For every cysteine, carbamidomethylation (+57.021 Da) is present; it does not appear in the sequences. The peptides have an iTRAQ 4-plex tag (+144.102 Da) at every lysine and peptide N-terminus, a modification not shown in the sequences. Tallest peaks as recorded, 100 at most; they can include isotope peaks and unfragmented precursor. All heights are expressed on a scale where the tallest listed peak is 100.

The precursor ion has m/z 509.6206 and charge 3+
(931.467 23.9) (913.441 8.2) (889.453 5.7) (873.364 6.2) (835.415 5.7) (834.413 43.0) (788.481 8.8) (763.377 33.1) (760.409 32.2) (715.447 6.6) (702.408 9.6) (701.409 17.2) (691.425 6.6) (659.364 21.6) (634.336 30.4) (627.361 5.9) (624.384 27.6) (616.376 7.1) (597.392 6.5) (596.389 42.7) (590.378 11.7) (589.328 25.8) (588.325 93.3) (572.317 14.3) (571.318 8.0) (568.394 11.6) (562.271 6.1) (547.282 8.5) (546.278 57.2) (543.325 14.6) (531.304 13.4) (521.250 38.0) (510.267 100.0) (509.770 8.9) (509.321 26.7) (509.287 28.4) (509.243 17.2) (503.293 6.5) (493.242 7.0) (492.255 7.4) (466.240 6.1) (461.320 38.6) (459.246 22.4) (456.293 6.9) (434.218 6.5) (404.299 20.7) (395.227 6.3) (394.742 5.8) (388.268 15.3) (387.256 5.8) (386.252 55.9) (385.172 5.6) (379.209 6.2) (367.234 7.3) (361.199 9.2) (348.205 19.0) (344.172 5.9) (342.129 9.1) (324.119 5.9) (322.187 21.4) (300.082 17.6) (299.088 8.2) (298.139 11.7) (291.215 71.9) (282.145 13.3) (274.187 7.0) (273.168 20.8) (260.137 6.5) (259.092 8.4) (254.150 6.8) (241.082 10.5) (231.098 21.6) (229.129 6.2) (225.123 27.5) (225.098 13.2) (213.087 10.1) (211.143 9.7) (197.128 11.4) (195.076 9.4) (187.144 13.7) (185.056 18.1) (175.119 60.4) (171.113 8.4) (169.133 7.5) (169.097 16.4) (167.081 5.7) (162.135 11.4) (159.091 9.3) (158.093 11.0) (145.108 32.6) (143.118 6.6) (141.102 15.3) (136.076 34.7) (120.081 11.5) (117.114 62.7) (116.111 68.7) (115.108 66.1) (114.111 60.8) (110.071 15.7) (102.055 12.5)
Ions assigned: [(102.055, "immonium E"), (114.111, "tag reporter"), (115.108, "tag reporter"), (116.111, "tag reporter"), (117.114, "tag reporter"), (145.108, "whole tag"), (158.093, "y1-NH3"), (175.119, "y1"), (273.168, "b1"), (274.187, "y2"), (298.139, "internal-PAE"), (386.252, "b2"), (387.256, "b2 13C"), (434.218, "y3"), (466.240, "y8 2+"), (521.250, "y4"), (568.394, "a4"), (596.389, "b4"), (597.392, "b4 13C"), (634.336, "y5"), (763.377, "y6"), (834.413, "y7"), (835.415, "y7 13C"), (931.467, "y8")]
Possible sequences:
1) QLPIPAELSCVR: 99%
Modified residues: only the fixed ones
Molecular formula: C64[13C]3H115N18[15N]O19S
Calculated mass: 1525.8408 Da
Precursor mass error: -0.6 ppm
Explained intensity: 37%
Backbone bonds with an ion: 10 of 11
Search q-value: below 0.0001
Protein match: Chloride intracellular channel protein 3 (Clic3, Q9D7P7)
Organism: Mus musculus
Order taken from the database: P3-I4

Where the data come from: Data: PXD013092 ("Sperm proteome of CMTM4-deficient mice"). The specimen is from Mus musculus. Experimental condition: material: sperm; itraq mix: Cmtm4 knockout and wild type. Protease for the digest: trypsin. Which instrument? Q Exactive.